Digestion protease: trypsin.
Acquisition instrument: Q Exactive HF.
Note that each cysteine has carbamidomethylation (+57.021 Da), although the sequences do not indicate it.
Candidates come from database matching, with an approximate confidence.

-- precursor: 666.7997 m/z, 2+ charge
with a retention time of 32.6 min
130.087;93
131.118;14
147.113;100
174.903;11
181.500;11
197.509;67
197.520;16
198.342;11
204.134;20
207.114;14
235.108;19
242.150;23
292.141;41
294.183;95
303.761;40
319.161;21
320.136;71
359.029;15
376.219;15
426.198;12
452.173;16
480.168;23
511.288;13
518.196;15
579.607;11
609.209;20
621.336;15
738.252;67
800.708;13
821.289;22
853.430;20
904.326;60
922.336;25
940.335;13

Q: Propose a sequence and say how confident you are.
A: [Gln->pyro-Glu]-QAHCEETTVFK (confidence 99%)

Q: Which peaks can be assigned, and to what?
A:
* 147.113 = y1
* 294.183 = y2
* 853.430 = y7
* 320.136 = b3
* 480.168 = b4
* 609.209 = b5
* 738.252 = b6
* 940.335 = b8
* 130.087 = y1-NH3
* 376.219 = y3-NH3
* 821.289 = b7-H2O
* 922.336 = b8-H2O
* 292.141 = a3
* 452.173 = a4

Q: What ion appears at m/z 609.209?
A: Assignment for m/z 609.209: b5, i.e. the first 5 residues (QAHCE), charge 1+.

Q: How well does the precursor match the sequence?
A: m/z (calc) = 666.7981; error = +2.4 ppm.